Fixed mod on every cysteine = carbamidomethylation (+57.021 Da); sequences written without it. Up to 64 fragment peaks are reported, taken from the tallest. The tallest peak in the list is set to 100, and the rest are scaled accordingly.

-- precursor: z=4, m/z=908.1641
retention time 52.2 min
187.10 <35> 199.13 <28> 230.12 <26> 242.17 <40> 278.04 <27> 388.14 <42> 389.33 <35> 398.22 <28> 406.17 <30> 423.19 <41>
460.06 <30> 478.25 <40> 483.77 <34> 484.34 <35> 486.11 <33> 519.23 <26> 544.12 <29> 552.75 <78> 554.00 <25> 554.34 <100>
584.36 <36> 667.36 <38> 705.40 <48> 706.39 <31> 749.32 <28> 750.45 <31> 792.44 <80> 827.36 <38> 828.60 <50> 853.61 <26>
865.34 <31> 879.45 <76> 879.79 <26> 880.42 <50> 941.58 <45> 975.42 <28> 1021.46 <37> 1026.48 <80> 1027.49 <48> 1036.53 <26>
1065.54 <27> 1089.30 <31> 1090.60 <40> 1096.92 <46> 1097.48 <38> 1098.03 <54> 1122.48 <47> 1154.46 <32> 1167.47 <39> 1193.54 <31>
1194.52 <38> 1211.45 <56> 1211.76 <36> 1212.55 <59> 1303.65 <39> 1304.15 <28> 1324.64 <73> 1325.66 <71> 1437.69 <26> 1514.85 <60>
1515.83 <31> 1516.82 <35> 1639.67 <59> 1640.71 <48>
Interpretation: KNDGTFSDTSSAIIPSTHMPDANSEFSSGEIQMK - 90%
PTMs: none
Precursor error: -0.7 ppm
Intensity explained: 40%
From protein: Rab11 family-interacting protein 2 (RAB11FIP2, Q7L804)
Species: Homo sapiens
Measured neutral mass: 3628.627 Da
Matched peaks:
187.10 <35>(?) 199.13 <28>(b4-H2O²⁺) 230.12 <26>(?) 242.17 <40>(?) 278.04 <27>(y2) 388.14 <42>(?) 389.33 <35>(?) 398.22 <28>(b4-NH3) 406.17 <30>(y3) 423.19 <41>(?)
460.06 <30>(?) 478.25 <40>(?) 483.77 <34>(b9²⁺) 484.34 <35>(?) 486.11 <33>(?) 519.23 <26>(y4) 544.12 <29>(?) 552.75 <78>(?) 554.00 <25>(?) 554.34 <100>(?)
584.36 <36>(?) 667.36 <38>(?) 705.40 <48>(y6) 706.39 <31>(?) 749.32 <28>(?) 750.45 <31>(b7) 792.44 <80>(y7) 827.36 <38>(?) 828.60 <50>(?) 853.61 <26>(?)
865.34 <31>(b8) 879.45 <76>(y8) 879.79 <26>(?) 880.42 <50>(?) 941.58 <45>(?) 975.42 <28>(?) 1021.46 <37>(?) 1026.48 <80>(y9) 1027.49 <48>(y9 M+1) 1036.53 <26>(?)
1065.54 <27>(?) 1089.30 <31>(?) 1090.60 <40>(?) 1096.92 <46>(y20²⁺) 1097.48 <38>(?) 1098.03 <54>(?) 1122.48 <47>(b11-H2O) 1154.46 <32>(?) 1167.47 <39>(?) 1193.54 <31>(b12-H2O)
1194.52 <38>(b23²⁺) 1211.45 <56>(b12) 1211.76 <36>(?) 1212.55 <59>(?) 1303.65 <39>(?) 1304.15 <28>(?) 1324.64 <73>(b13) 1325.66 <71>(b13 M+1) 1437.69 <26>(b14) 1514.85 <60>(?)
1515.83 <31>(?) 1516.82 <35>(?) 1639.67 <59>(y15) 1640.71 <48>(y15 M+1)

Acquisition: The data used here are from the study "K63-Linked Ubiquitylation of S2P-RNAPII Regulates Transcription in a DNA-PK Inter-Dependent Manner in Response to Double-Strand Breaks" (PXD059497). The sample was prepared from Homo sapiens. Recorded for this sample: strain: U2OS; material: cell lysate immunoprecipitate; treatment: neocarzinostatin; time: 2 h; antibody: control IgG; extract: immunoprecipitation, on-bead digestion. Cleavage enzyme: trypsin. The instrument was Orbitrap Fusion Lumos, and the fragmentation method was HCD. Low-resolution MS/MS; allow 0.5 m/z on fragment masses.